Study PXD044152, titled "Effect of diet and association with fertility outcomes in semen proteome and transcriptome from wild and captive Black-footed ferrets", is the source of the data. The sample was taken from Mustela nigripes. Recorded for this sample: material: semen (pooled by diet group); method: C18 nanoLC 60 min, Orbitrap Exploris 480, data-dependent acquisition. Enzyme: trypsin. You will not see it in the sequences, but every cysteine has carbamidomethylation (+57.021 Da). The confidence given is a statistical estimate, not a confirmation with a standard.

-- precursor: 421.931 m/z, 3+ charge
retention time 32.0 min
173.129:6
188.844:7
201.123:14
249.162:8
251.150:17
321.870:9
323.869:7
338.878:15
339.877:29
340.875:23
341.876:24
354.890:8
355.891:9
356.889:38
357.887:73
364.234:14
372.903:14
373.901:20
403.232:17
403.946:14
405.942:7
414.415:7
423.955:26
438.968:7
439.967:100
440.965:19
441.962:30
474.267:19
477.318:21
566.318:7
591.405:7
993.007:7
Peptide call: HLLILSIAGAQK
Reliability: high
Mods: none | Elemental formula: C58H102N16O15 | Calculated mass: 1262.7711 Da | Bond coverage: 5 of 11 | Order not shown by the fragments: H1-L2, L5-I7, G9-K12
What each peak is: b2 at 251.15, b3 at 364.23, y4 at 403.23, y5 at 474.27, b4 at 477.32